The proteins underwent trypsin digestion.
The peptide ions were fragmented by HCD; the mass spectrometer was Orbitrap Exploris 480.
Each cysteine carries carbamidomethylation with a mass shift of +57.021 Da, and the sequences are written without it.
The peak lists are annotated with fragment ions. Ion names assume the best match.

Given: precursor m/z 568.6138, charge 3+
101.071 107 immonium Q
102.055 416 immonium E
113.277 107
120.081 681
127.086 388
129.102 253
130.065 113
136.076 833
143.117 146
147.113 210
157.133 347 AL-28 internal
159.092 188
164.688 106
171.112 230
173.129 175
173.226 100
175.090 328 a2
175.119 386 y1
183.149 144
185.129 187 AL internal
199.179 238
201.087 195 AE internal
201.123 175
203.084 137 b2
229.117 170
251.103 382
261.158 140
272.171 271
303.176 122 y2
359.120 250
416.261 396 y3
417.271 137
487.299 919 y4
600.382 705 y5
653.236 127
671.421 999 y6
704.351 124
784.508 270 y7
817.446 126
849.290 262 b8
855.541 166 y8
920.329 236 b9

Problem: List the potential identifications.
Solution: AMDTDDAEALALALQR - confident

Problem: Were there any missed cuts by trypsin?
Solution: It has none.

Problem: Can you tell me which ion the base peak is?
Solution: You are looking at y6 at m/z 671.421, which corresponds to the last 6 residues (ALALQR), charge 1+.

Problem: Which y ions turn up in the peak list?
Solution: y1, y2, y3, y4, y5, y6, y7 and y8.

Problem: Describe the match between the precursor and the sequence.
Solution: Calc. m/z 568.6138, error 0.0 ppm.